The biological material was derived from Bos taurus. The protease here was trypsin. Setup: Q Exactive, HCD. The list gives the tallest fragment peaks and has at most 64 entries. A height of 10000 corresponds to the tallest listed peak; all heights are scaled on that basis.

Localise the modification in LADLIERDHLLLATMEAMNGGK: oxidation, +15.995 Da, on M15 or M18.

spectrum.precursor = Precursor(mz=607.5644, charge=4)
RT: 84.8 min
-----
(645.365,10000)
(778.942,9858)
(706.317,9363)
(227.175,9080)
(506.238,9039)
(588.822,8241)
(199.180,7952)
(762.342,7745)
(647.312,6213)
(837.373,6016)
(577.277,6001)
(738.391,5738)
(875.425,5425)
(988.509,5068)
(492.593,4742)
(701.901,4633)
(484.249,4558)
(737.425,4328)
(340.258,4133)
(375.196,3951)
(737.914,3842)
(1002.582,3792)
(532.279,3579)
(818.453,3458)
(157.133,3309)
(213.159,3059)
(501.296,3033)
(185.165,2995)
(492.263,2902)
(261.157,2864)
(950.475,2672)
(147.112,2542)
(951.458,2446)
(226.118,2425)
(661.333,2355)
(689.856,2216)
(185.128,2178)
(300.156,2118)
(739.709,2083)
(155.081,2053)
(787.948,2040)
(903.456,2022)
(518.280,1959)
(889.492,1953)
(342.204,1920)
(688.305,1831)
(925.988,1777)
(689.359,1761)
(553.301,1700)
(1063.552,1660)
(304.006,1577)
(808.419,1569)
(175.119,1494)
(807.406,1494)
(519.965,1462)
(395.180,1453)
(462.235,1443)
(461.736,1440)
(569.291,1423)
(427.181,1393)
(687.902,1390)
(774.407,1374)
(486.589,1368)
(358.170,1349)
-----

ion(s): y5 at 506.238, y6 at 577.277 and y7 at 706.317 | fits: M15 | does not fit: M18. The modification resides on M15; written in full, LADLIERDHLLLATM[Oxidation]EAMNGGK.

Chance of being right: 99%
Annotation: [(147.11, "y1"), (157.13, "a2"), (185.13, "b2"), (261.16, "y3"), (300.16, "b3"), (342.20, "internal-DLI"), (358.17, "y4-NH3"), (375.20, "y4"), (395.18, "y8-CH4SO++"), (427.18, "y8++"), (506.24, "y5"), (532.28, "b9++"), (577.28, "y6"), (588.82, "b10++"), (645.37, "b11++"), (688.31, "y7-H2O"), (701.90, "b12++"), (706.32, "y7"), (737.43, "b13++"), (778.94, "b14-H2O++"), (787.95, "b14++"), (925.99, "b16++"), (951.46, "y17++"), (1063.55, "b9")]
Probably mixed in: LLLLDYPPDR, 2+, precursor 607.84. Ions: y1 175.12, b2 227.18, b3 340.26, y4 484.25, y5 647.31, y6 762.34, y7 875.43, y8 988.51